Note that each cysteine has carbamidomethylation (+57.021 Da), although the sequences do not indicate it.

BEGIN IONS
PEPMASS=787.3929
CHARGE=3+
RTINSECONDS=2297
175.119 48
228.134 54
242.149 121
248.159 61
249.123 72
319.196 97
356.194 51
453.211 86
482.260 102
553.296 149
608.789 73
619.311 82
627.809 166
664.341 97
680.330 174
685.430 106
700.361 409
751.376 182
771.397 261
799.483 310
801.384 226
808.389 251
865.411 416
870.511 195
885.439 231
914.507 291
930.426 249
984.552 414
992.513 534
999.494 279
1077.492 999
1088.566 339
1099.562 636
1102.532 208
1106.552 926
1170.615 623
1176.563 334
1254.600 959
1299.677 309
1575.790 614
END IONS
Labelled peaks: y2 (248.159) | y3 (319.196) | y4 (482.260) | y5 (553.296) | y6 (700.361) | y7 (771.397) | y8 (885.439) | y9 (999.494) | y12 (1254.600) | y12^2 (627.809) | b2 (242.149) | b3 (356.194) | b7 (808.389) | b9 (992.513) | b10 (1106.552) | int NL (228.134) | int AFAY (453.211)
Match: LQNLSDHLANPGTNNAFAYATK [confident]
PTMs: none
Elemental formula: C103H158N30O34
Calculated mass: 2359.1557 Da
Protein match: Chlorophyll a-b binding protein, chloroplastic (LhcII-4, Q93VE0)
Location: 231-252
Observed mass: 2359.157 Da
Order not fixed by the main ion series: L1-Q2, L4-H7, L8-A9, P11-T13, T21-K22

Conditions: Origin (species): Chlamydomonas reinhardtii. Experimental condition: material: cells, membrane-enriched pellet; treatment: UV-B; time: 16 h; medium: High Salt Medium. The digest was prepared with trypsin. Spectra were acquired on Q Exactive HF.